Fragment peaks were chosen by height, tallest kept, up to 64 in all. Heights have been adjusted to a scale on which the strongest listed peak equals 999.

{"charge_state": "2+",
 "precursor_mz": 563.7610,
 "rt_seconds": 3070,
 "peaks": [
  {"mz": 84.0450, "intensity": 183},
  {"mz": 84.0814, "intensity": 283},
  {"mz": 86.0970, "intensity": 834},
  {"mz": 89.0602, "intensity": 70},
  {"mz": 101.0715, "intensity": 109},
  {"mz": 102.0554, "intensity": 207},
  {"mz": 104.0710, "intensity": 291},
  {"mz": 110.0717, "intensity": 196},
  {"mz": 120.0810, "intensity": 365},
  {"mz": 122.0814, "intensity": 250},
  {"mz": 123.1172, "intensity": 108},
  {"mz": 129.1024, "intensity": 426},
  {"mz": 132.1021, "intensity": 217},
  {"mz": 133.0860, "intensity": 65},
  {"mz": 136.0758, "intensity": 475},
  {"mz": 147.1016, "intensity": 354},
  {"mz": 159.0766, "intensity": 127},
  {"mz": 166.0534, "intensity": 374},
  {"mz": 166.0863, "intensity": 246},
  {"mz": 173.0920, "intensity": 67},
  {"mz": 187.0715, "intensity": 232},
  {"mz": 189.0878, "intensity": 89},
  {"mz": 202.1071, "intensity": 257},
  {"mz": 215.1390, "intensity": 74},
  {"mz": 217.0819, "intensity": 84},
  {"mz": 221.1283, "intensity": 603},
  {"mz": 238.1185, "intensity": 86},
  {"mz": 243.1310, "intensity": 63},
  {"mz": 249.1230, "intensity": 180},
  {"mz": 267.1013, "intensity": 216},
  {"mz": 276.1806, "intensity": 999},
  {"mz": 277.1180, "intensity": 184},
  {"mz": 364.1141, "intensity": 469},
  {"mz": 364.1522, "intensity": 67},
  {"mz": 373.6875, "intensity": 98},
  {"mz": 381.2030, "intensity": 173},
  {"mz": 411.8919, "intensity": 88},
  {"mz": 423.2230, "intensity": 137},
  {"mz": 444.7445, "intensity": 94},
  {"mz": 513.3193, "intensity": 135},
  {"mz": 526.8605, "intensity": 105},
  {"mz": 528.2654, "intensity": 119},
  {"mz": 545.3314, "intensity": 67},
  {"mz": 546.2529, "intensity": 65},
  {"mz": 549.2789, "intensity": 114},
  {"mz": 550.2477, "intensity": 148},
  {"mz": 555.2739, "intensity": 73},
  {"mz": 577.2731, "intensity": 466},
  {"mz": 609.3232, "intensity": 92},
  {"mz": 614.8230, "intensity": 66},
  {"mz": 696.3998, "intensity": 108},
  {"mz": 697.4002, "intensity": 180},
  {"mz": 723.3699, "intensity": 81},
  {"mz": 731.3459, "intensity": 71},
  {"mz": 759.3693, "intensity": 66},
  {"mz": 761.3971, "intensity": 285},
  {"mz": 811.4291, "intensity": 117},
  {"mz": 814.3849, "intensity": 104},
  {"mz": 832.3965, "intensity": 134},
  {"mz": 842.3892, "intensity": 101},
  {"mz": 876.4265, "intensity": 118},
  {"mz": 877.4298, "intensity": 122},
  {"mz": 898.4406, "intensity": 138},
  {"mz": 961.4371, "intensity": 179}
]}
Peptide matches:
1. REGYAPGTEF: moderate
2. (-17.03)-QEYNKLTTM(+15.99): very weak
Assignments (best match):
  84.0450 imm E-18
  102.0554 imm E
  120.0810 imm F
  136.0758 imm Y
  166.0863 y1
  277.1180 y2-18
  549.2789 a5
  550.2477 y5
  577.2731 b5
  731.3459 b7
  814.3849 b8-18
  832.3965 b8
  961.4371 b9

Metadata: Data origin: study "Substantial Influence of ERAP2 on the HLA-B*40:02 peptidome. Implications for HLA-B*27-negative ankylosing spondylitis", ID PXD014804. organism=Homo sapiens. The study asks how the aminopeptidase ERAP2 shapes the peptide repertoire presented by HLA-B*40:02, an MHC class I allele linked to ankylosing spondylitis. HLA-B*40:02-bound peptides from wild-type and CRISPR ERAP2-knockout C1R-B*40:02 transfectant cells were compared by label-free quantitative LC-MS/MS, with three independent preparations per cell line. Recorded for this sample: strain: HMy2.C1R transfected with HLA-B*40:02; material: B lymphoblastoid cells; extract: HLA class I-bound peptides (W6/32 immunoaffinity, acid elution). The analysis was done without digesting the sample with a protease. Fragmentation by HCD; spectra measured on Q Exactive.